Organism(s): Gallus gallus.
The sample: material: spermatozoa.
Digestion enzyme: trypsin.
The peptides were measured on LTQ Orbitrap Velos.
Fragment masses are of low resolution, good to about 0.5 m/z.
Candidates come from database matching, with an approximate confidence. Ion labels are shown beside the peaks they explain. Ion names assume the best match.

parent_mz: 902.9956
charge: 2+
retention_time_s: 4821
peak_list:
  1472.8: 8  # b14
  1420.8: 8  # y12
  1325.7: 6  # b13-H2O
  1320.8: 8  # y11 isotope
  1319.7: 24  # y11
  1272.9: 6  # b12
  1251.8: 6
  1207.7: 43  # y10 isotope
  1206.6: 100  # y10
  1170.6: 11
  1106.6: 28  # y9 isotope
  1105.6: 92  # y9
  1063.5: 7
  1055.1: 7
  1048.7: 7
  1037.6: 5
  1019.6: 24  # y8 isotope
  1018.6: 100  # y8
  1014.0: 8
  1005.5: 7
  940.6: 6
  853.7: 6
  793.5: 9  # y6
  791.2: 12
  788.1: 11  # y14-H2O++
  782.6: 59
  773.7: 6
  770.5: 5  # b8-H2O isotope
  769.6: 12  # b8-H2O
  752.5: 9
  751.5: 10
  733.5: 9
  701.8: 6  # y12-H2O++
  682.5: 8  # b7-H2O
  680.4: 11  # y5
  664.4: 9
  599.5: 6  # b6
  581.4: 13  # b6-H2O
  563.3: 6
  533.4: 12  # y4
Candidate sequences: {"IVATTLTSPQLFAEWK": "confident, 99%"}
Elemental formula: C85H133N19O24
Calculated mass: 1803.9771 Da
Share of listed intensity explained: 74%
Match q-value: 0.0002
Measured neutral mass: 1803.977 Da
Residues the ladder does not order: I1-T4, P9-Q10, A13-E14, W15-K16